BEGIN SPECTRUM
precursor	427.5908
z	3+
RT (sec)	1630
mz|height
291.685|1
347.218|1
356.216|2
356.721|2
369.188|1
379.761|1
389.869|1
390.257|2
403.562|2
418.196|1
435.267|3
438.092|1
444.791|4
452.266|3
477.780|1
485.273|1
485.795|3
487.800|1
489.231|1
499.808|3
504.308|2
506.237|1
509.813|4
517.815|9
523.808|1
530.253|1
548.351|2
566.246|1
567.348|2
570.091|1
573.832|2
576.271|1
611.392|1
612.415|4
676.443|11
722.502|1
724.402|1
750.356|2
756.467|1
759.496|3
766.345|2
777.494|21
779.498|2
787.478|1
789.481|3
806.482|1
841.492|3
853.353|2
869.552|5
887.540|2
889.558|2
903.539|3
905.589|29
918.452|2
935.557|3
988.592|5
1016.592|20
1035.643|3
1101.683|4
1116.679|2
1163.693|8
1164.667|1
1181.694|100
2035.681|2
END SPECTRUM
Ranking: {"VFEKTKRLLF": "confident, 99%"}
PTMs: none
Calculated mass: 1279.7652 Da
Error: -11.4 ppm
Bonds covered: 6 of 9
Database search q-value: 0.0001
From protein: Apoptosis regulatory protein Siva (SIVA1, O15304)
Location: 38-47
Neutral mass: 1279.751 Da
Annotation: 444.791 = y7-NH3²⁺ | 517.815 = y8²⁺ | 548.351 = y4 | 676.443 = y5 | 759.496 = y6-H2O | 777.494 = y6 | 905.589 = y7 | 1163.693 = y9-H2O | 1164.667 = y9-NH3 | 1181.694 = y9

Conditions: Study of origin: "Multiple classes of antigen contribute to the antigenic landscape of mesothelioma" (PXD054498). Sample species: Homo sapiens. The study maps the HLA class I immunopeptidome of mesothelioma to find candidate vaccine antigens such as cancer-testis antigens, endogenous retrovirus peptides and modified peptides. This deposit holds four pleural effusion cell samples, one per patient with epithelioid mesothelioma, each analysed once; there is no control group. Recorded for this sample: material: pleural effusion cells; clinical group: epithelioid malignant pleural mesothelioma; extract: HLA class I peptides (W6/32 immunoprecipitation). Proteolytic digestion was not part of the sample preparation. Instrument = Bruker Daltonics timsTOF series.